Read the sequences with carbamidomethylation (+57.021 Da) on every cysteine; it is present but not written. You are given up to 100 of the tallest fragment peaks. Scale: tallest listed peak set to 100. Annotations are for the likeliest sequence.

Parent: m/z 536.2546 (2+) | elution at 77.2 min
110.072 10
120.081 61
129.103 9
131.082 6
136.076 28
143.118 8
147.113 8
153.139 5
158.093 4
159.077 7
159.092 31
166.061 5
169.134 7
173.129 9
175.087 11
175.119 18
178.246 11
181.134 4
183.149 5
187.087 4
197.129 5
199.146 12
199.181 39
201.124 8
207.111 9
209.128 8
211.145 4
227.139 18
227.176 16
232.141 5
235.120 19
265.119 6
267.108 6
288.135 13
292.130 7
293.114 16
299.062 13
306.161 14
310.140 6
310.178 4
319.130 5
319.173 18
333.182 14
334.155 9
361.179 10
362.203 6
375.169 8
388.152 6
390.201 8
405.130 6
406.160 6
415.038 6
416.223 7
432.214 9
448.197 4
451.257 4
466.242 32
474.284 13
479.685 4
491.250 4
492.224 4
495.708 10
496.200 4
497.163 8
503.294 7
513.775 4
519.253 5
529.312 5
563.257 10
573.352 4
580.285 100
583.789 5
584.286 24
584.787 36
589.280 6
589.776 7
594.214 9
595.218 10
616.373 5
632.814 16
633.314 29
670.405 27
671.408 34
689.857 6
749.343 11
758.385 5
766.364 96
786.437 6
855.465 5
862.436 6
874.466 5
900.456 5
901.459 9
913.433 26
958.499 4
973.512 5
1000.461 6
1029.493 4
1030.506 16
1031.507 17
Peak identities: 175.119 y1; 232.141 y2; 319.173 y3; 466.242 y4; 580.285 y5; 766.364 y6; 913.433 y7; 1000.461 y8; 159.077 b2; 492.224 b4; 158.093 y1-NH3; 563.257 y5-NH3; 749.343 y6-NH3; 375.169 y6-NH3^2; 288.135 b3-H2O; 131.082 a2; 292.130 internal FSG; 448.197 internal FWN; 120.081 Imm-F; 159.092 Imm-W
Interpretation: ASFWNFSGR
Assignment confidence: high
Mods: none
Calculated monoisotopic mass: 1070.4934 Da
Bond coverage: 8 of 8
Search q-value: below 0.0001
Species: Moorella thermoacetica

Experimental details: Sample: Moorella thermoacetica ATCC 39073. Recorded for this sample: strain: ATCC 39073. The digest was prepared with trypsin. The fragmentation method was HCD, and the measurements were made on Orbitrap Fusion Lumos.